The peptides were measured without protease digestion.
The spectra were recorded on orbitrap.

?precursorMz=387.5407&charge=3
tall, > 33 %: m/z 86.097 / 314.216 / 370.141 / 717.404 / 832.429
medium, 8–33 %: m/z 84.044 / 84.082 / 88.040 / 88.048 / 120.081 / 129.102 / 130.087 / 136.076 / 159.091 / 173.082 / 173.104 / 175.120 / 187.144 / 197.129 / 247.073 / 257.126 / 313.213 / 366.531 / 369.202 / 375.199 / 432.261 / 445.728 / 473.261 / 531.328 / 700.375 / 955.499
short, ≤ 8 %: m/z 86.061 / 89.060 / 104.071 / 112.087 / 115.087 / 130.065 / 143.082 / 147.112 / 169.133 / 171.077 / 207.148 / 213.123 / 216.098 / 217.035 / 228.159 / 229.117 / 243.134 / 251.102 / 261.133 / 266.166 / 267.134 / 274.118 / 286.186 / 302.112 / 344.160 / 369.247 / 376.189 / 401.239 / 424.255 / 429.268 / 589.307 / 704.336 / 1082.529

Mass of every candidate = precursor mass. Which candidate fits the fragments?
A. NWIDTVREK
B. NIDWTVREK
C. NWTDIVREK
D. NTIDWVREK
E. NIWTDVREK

D, which is NTIDWVREK.

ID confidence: near certain, 99%
Matched peaks: 84.04 imm E-H2O | 84.08 imm K-NH3 | 86.10 imm L/I | 88.04 imm D | 112.09 imm R-NH3 | 129.10 y1-H2O | 130.09 y1-NH3 | 147.11 y1 | 159.09 imm W | 216.10 b2 | 266.17 y4++ | 432.26 y3 | 473.26 y7++ | 531.33 y4 | 700.38 y5-NH3 | 717.40 y5 | 832.43 y6